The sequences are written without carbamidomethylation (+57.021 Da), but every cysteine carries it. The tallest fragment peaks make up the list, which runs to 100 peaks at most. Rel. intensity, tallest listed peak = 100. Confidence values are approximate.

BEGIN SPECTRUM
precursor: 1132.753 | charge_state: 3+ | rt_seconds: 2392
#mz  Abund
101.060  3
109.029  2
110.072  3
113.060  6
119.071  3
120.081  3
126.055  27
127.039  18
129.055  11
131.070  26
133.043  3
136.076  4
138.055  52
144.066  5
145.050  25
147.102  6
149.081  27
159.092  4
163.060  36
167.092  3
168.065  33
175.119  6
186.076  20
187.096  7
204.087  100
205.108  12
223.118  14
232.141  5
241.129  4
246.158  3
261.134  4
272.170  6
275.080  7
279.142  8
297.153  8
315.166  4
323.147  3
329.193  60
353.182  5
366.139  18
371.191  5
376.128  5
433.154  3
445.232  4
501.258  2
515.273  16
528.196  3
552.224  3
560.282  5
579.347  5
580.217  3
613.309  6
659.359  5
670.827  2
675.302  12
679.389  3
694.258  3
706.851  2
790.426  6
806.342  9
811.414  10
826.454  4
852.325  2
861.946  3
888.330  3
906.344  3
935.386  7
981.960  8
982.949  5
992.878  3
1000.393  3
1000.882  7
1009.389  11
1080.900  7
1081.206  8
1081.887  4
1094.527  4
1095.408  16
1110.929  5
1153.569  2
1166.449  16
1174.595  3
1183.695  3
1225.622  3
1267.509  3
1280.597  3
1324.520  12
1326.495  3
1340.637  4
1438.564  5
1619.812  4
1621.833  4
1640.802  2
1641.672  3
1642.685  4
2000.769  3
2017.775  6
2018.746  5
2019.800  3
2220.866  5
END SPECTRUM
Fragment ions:
175.119	y(1) +R
232.141	y(2) +G
329.193	y(3) +P
515.273	y(4) +W
675.302	y(5) +C
806.342	y(6) +M
935.386	y(7) +E
1095.408	y(8) +C
1166.449	y(9) +A
1267.509	y(10) +T
1324.520	y(11) +G
1438.564	y(12) +N
275.080	b(2) +CN
376.128	b(3) +T
433.154	b(4) +G
580.217	b(5) +F
694.258	b(6) +N
852.325	b(8) +GT
906.344	b(9)-NH3
133.043	a(1)
552.224	a(5)
138.055	oxonium HexNAc fragment
144.066	oxonium HexNAc fragment
168.065	oxonium HexNAc-2H2O
186.076	oxonium HexNAc-H2O
204.087	oxonium HexNAc
366.139	oxonium HexHexNAc
528.196	oxonium Hex2HexNAc
1009.389	Y0++
1110.929	Y1++
2017.775	Y0
2220.866	Y1
120.081	immonium F
159.092	immonium W
ID: CNTGFN(+1378.48)GTACEMCWPGR [very likely, 90%]
Molecular formula: C133H206N28O67S4; Share of listed intensity explained: 51%; From protein: Stabilin-2 (STAB2, Q8WWQ8); Protein's organism: Homo sapiens; Neutral mass: 3395.237 Da; Residues whose order the peaks leave open: C1-N2

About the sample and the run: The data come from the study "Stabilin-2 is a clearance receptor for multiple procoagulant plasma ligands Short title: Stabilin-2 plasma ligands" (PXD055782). Species sampled: Homo sapiens. Sample conditions: material: cultured cells incubated with human plasma; treatment: human plasma and biotin (TurboID proximity labeling); extract: streptavidin pull-down of biotinylated proteins. The digest was prepared with trypsin. The mass spectrometer used was Q Exactive, with HCD as the fragmentation method.